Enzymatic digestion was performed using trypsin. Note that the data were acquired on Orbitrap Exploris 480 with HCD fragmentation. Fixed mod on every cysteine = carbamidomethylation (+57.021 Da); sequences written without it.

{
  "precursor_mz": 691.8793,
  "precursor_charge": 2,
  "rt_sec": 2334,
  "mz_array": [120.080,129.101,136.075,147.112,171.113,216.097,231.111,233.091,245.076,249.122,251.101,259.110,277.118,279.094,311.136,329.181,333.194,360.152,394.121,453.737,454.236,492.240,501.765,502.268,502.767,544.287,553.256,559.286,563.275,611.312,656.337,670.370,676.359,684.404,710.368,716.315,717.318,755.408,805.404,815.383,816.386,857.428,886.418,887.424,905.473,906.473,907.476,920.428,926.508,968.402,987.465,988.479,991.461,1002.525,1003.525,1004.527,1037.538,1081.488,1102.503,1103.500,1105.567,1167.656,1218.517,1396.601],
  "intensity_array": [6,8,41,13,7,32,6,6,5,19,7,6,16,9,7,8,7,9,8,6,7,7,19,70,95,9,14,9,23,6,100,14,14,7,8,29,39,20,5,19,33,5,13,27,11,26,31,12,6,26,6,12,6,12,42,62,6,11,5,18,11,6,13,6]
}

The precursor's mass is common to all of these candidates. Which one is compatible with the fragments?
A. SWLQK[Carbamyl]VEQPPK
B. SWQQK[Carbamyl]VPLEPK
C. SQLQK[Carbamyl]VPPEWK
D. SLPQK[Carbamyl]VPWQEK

Candidate C. A count of matched b and y ions gives 1 for A, 1 for B, 9 for C and 1 for D.

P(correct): 0.90
Ions assigned:
- y1-H2O, 129.101
- y1, 147.112
- b2, 216.097
- b3, 329.181
- y2, 333.194
- y4, 559.286
- b5-NH3, 611.312
- y5, 656.337
- y6, 755.408
- y7, 926.508
- y8-NH3, 1037.538
- y9, 1167.656